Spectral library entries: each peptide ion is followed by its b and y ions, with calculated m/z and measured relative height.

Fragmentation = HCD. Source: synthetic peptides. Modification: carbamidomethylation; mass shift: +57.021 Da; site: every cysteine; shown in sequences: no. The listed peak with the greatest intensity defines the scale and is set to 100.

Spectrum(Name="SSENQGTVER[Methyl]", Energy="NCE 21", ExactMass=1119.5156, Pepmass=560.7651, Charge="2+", mz=np.array([575.315, 817.416, 473.733, 546.215, 703.373, 175.071, 318.177, 417.246, 518.293, 409.212, 418.157, 304.114, 517.249, 189.135, 946.459]), intensity=np.array([100, 46, 43, 33, 25, 20, 17, 17, 16, 11, 11, 10, 10, 9, 8]), assignment=["y5", "y7", "y8²⁺", "b5", "y6", "b2", "y2", "y3", "y4", "y7²⁺", "b4", "b3", "y9²⁺", "y1", "y8"])

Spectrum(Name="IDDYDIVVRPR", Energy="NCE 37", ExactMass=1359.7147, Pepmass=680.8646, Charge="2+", mz=np.array([370.250, 509.296, 566.809, 344.145, 272.172, 229.118, 175.119, 626.410, 622.235, 739.494, 527.341, 624.323, 854.521, 428.273, 313.708, 427.764, 507.209, 1017.584, 1247.638, 1089.557, 1132.611, 735.320, 834.388]), intensity=np.array([100, 71, 57, 47, 40, 29, 26, 26, 20, 20, 19, 18, 15, 13, 11, 8, 6, 6, 6, 5, 4, 3, 1]), assignment=["y6²⁺", "y8²⁺", "y9²⁺", "b3", "y2", "b2", "y1", "y5", "b5", "y6", "y4", "y10²⁺", "y7", "y3", "y5²⁺", "y7²⁺", "b4", "y8", "y10", "b9", "y9", "b6", "b7"])

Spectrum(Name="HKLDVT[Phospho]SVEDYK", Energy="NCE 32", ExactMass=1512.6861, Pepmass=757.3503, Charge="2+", mz=np.array([310.176, 266.161, 1248.540, 554.246, 147.113, 425.203, 740.346, 379.245, 494.272, 1204.525, 593.341, 688.821, 1135.455, 653.314, 602.766, 1020.429, 1089.498, 921.360, 1376.635, 960.455, 1367.588]), intensity=np.array([100, 82, 39, 26, 25, 24, 24, 23, 23, 23, 20, 18, 10, 8, 7, 6, 6, 4, 4, 3, 3]), assignment=["y2", "b2", "y10", "y4", "y1", "y3", "y6", "b3", "b4", "b10", "b5", "y11²⁺", "y9", "y5", "b10²⁺", "y8", "b9", "y7", "y11", "b8", "b11"])

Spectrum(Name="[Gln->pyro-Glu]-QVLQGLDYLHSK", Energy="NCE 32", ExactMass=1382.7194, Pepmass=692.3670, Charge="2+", mz=np.array([932.484, 371.204, 762.378, 324.192, 509.272, 647.351, 234.145, 484.288, 875.462, 452.250, 530.775, 1060.542, 587.317, 147.113, 737.383, 622.356, 1150.589, 211.108, 438.235, 466.745, 900.446, 381.693, 1173.626]), intensity=np.array([100, 52, 40, 36, 36, 28, 27, 16, 16, 14, 10, 10, 9, 5, 5, 4, 3, 2, 2, 2, 2, 1, 1]), assignment=["y8", "y3", "y6", "b3", "b5", "y5", "y2", "y4", "y7", "b4", "y9²⁺", "y9", "y10²⁺", "y1", "b7", "b6", "b10", "b2", "y7²⁺", "y8²⁺", "b8", "y6²⁺", "y10"])

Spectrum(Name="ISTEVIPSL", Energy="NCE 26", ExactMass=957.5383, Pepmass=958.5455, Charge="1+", mz=np.array([530.282, 643.366, 316.187, 429.271, 431.214, 219.134]), intensity=np.array([100, 45, 35, 14, 12, 2]), assignment=["b5", "b6", "y3", "y4", "b4", "y2"])

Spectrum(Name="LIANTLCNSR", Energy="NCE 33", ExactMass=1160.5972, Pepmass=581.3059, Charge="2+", mz=np.array([935.436, 227.175, 864.399, 536.225, 649.309, 750.356, 376.194, 175.119, 1048.520, 262.151, 298.213, 513.303, 468.222]), intensity=np.array([100, 31, 30, 25, 17, 16, 12, 9, 5, 4, 4, 2, 1]), assignment=["y8", "b2", "y7", "y4", "y5", "y6", "y3", "y1", "y9", "y2", "b3", "b5", "y8²⁺"])

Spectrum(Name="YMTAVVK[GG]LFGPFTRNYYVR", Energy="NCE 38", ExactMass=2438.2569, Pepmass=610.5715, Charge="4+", mz=np.array([710.362, 766.904, 636.828, 887.973, 937.507, 175.119, 608.317, 295.111, 987.041, 600.314, 714.357, 396.159, 467.196, 566.264, 592.318, 486.257, 559.791, 1022.560]), intensity=np.array([100, 79, 57, 45, 36, 25, 22, 13, 13, 8, 8, 6, 4, 4, 4, 3, 3, 3]), assignment=["y11²⁺", "y12²⁺", "y10²⁺", "y13²⁺", "y14²⁺", "y1", "y9²⁺", "b2", "y15²⁺", "y4", "y5", "b3", "b4", "b5", "y13³⁺", "y7²⁺", "y8²⁺", "y16²⁺"])

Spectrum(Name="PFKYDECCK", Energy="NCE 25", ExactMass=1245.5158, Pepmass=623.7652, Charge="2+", mz=np.array([874.307, 1002.402, 501.705, 575.239, 245.128, 711.244, 596.217, 373.223, 1149.470, 651.314, 536.287, 467.174, 307.143, 147.113, 780.356, 1100.418, 940.387, 550.712]), intensity=np.array([100, 86, 69, 57, 56, 30, 28, 23, 19, 17, 14, 13, 8, 7, 7, 6, 4, 3]), assignment=["y6", "y7", "y7²⁺", "y8²⁺", "b2", "y5", "y4", "b3", "y8", "b5", "b4", "y3", "y2", "y1", "b6", "b8", "b7", "b8²⁺"])

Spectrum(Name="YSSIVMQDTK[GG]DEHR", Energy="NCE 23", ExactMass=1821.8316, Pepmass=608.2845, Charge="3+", mz=np.array([786.875, 686.817, 830.391, 637.283, 251.103, 743.359, 571.763, 338.135, 507.734, 1014.460, 175.119, 441.220, 450.220, 451.219, 556.247, 899.433, 1142.518, 1273.559, 312.178, 550.287]), intensity=np.array([100, 59, 53, 28, 20, 18, 5, 3, 3, 3, 2, 2, 2, 2, 2, 2, 2, 2, 1, 1]), assignment=["y12²⁺", "y10²⁺", "y13²⁺", "y9²⁺", "b2", "y11²⁺", "y8²⁺", "b3", "y7²⁺", "y7", "y1", "y3", "y6²⁺", "b4", "y4", "y6", "y8", "y9", "y2", "b5"])

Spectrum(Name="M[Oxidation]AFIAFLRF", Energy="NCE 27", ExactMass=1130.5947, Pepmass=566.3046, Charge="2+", mz=np.array([653.377, 913.529, 766.461, 366.148, 219.080, 166.086, 582.340, 984.567, 435.271, 479.232, 492.787, 550.269, 322.187, 966.523]), intensity=np.array([100, 83, 75, 70, 58, 32, 25, 17, 10, 10, 10, 8, 7, 7]), assignment=["y5", "y7", "y6", "b3", "b2", "y1", "y4", "y8", "y3", "b4", "y8²⁺", "b5", "y2", "b8"])

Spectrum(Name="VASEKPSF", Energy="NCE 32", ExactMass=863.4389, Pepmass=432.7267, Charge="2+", mz=np.array([350.171, 171.113, 694.341, 765.378, 478.266, 253.118, 258.145, 166.086, 607.309, 383.193, 347.674]), intensity=np.array([100, 49, 47, 33, 30, 12, 11, 10, 7, 2, 1]), assignment=["y3", "b2", "y6", "y7", "y4", "y2", "b3", "y1", "y5", "y7²⁺", "y6²⁺"])

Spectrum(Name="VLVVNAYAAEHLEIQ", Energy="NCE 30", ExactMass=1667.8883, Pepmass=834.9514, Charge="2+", mz=np.array([213.160, 312.228, 147.076, 260.160, 1258.606, 1073.526, 639.346, 1357.675, 910.463, 1144.563, 839.426, 1409.742, 596.377, 411.297, 1456.743, 768.389, 525.340, 1167.616, 1280.700, 1522.826, 502.287]), intensity=np.array([100, 57, 25, 19, 15, 13, 12, 11, 10, 8, 7, 7, 6, 5, 5, 4, 2, 2, 2, 2, 1]), assignment=["b2", "b3", "y1", "y2", "y11", "y9", "y5", "y12", "y8", "y10", "y7", "b13", "b6", "b4", "y13", "y6", "b5", "b11", "b12", "b14", "y4"])